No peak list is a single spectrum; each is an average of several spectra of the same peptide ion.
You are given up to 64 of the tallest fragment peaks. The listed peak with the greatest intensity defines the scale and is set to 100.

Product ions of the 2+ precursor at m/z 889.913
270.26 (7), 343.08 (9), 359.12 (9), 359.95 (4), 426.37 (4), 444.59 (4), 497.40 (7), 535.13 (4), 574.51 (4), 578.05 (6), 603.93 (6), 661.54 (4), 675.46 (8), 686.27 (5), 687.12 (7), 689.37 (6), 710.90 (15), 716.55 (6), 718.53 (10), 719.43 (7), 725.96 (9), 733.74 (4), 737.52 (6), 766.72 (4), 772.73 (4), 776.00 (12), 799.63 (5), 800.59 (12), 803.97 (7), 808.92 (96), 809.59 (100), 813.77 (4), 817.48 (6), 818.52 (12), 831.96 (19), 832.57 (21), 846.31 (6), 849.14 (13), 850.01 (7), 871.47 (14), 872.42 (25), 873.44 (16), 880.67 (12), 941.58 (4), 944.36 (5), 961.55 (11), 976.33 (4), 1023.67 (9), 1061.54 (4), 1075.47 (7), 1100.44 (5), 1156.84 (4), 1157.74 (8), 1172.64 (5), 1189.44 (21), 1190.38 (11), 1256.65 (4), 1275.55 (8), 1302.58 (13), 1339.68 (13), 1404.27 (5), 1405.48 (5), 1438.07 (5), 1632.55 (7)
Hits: {"TLDFINNDQDNDNLK": 0.99}
PTMs: none; Intensity explained: 17%; From protein: Bifunctional glucose-6-phosphate 1-dehydrogenase/6-phosphogluconolactonase (GluPho, Q8IKU0); Stretches of unproven order: T1-F4, D10-K15
Identified fragments: 718.53 y6 | 846.31 y7 | 961.55 y8 | 1075.47 y9 | 1189.44 y10 | 1302.58 y11 | 818.52 b7 | 1061.54 b9 | 944.36 y8-NH3 | 1172.64 y10-NH3 | 686.27 b6-H2O | 800.59 b7-H2O | 1190.38 y10 isotope

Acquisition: Species: Plasmodium falciparum. Ions fragmented via CID. Fragment tolerance: 0.5 m/z.